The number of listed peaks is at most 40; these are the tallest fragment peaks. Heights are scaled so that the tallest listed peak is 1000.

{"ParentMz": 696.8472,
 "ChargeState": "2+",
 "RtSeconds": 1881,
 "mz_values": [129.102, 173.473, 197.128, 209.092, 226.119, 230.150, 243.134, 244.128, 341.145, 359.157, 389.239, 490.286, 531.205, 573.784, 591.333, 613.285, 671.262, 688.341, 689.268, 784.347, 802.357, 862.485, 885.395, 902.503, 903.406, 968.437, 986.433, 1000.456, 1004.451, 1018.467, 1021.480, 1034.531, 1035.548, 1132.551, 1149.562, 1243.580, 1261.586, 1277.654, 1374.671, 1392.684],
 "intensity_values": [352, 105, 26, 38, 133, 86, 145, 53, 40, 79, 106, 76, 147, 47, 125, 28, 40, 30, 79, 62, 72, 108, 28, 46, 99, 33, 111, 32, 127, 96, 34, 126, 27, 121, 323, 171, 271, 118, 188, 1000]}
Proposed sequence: DKDGDGTITTKEL
Certainty: 99%
Mods: none
Chemical formula: C57H97N15O25
Share of listed intensity explained: 78%
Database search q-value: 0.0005
Measured neutral mass: 1391.680 Da
Marked peaks: 226.119 b(2)-H2O | 230.150 internal-TK | 243.134 y(2)-H2O | 244.128 b(2) | 341.145 b(3)-H2O | 359.157 b(3) | 389.239 y(3) | 490.286 y(4) | 531.205 b(5) | 591.333 y(5) | 671.262 b(7)-H2O | 689.268 b(7) | 784.347 b(8)-H2O | 802.357 b(8) | 862.485 y(8) | 885.395 b(9)-H2O | 903.406 b(9) | 986.433 b(10)-H2O | 1004.451 b(10) | 1034.531 y(10) | 1132.551 b(11) | 1149.562 y(11) | 1243.580 b(12)-H2O | 1261.586 b(12) | 1277.654 y(12) | 1392.684 precursor

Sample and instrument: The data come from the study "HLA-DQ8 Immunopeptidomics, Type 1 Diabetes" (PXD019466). The sample was obtained from Homo sapiens. Recorded for this sample: material: B lymphoblastoid cells (EBV-transformed), HLA-DQ8 immunopurified peptides; extract: anti-HLA-DQ immunoaffinity, acid elution. The peptides were measured without protease digestion. Instrument: Orbitrap Fusion.